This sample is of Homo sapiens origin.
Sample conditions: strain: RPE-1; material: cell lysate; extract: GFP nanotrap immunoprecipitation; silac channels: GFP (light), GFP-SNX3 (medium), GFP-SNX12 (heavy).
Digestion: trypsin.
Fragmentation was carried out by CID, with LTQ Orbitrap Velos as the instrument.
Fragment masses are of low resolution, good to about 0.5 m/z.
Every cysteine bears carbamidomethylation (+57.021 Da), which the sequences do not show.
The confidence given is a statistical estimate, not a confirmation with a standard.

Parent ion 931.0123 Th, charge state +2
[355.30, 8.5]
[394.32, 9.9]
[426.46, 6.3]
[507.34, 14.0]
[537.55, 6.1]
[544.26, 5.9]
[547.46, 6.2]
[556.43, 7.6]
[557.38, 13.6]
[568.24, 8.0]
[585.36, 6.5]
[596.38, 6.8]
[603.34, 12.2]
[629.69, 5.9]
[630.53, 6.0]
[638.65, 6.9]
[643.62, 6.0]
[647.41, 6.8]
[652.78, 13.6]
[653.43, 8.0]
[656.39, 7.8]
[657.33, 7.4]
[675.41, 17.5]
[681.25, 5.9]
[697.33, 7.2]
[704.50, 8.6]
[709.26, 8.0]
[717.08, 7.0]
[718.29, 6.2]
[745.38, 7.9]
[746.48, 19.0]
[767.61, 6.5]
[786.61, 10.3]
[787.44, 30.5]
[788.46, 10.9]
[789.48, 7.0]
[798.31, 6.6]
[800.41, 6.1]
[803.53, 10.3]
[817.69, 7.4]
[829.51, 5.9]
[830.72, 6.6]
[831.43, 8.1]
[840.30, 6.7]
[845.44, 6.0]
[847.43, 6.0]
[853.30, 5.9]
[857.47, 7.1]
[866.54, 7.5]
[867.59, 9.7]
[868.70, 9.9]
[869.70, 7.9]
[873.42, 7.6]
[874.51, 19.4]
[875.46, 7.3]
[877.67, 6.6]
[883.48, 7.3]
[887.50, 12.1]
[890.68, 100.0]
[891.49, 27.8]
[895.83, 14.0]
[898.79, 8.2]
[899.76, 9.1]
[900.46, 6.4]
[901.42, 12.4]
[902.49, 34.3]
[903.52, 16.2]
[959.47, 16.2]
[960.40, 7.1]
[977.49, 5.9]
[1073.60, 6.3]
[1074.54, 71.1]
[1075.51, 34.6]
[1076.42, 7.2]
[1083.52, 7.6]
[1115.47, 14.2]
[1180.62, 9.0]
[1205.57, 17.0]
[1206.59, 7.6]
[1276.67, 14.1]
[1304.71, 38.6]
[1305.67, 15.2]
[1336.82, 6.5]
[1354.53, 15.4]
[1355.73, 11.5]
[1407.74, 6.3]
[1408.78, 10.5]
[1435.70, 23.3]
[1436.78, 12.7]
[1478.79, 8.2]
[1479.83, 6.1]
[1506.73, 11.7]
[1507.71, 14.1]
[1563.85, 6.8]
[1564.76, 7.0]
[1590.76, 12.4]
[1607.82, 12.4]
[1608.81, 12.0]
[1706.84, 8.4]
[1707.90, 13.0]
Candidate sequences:
1) LNR[+10.0083]LPAAGVGDMVMATVK[+8.0142] (0.99)
Monoisotopic mass: 1860.0080 Da
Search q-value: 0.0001
Measured neutral mass: 1860.010 Da
Order taken from the database: L1-R3, P5-A6, G10-D11
Peak labels: 355.30 y(3)+ | 557.38 y(5)+ | 656.39 y(6)+ | 787.44 y(7)+ | 959.47 y(9)+ | 1115.47 y(11)+ | 394.32 b(3)+ | 507.34 b(4)+ | 675.41 b(6)+ | 746.48 b(7)+ | 803.53 b(8)+ | 1074.54 b(11)+ | 1205.57 b(12)+ | 603.34 b(12)++ | 1304.71 b(13)+ | 1435.70 b(14)+ | 1506.73 b(15)+ | 1607.82 b(16)+ | 1706.84 b(17)+ | 1336.82 y(14)-H2O+ | 1590.76 b(16)-NH3+ | 647.41 a(6)+ | 1276.67 a(13)+ | 1407.74 a(14)+ | 1478.79 a(15)+ | 874.51 y(17)++ or a(9)+ | 902.49 y(8)+ or b(9)+ | 788.46 y(7)+ isotope | 960.40 y(9)+ isotope | 1075.51 b(11)+ isotope | 1206.59 b(12)+ isotope | 1305.67 b(13)+ isotope | 1436.78 b(14)+ isotope | 1608.81 b(16)+ isotope